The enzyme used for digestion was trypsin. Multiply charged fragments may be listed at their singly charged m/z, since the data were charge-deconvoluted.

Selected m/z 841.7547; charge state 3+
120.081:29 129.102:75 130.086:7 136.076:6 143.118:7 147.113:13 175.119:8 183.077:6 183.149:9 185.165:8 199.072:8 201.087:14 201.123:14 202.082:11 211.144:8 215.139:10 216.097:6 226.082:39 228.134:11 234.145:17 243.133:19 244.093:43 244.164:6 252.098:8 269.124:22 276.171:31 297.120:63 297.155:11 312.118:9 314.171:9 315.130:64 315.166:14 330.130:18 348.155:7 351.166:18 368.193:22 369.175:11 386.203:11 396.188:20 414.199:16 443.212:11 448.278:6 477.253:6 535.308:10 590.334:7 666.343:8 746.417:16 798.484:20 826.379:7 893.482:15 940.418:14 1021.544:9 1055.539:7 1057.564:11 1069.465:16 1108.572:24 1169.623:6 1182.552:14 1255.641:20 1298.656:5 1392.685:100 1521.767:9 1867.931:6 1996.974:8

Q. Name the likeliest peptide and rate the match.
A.
* ENAVIEAEFKPILENC[Carbamidomethyl]MSTLSK | high, 99%

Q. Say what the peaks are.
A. 147.113 = y1 | 234.145 = y2 | 448.278 = y4 | 535.308 = y5 | 666.343 = y6 | 826.379 = y7 | 940.418 = y8 | 1069.465 = y9 | 1182.552 = y10 | 1392.685 = y12 | 1867.931 = y16 | 1996.974 = y17 | 1055.539 = y18(2+) | 244.093 = b2 | 315.130 = b3 | 414.199 = b4 | 129.102 = y1-18 | 130.086 = y1-17 | 226.082 = b2-18 | 297.120 = b3-18 | 396.188 = b4-18 | 216.097 = a2 | 386.203 = a4 | 183.077 = internal-EA-18 | 183.149 = internal-PI-28 | 201.087 = internal-EA | 201.123 = internal-LS | 211.144 = internal-PI | 215.139 = internal-TL | 243.133 = internal-IE | 276.171 = internal-FK | 312.118 = internal-EAE-18 | 314.171 = internal-IEA | 330.130 = internal-EAE | 348.155 = internal-AEF | 443.212 = internal-IEAE | 120.081 = F immonium

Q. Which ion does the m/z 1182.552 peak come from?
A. The identity of the m/z 1182.552 peak is y10: the last 10 residues (LENCMSTLSK), charge 1+.

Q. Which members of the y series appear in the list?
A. y1, y2, y4, y5, y6, y7, y8, y9, y10, y12, y16, y17 and y18.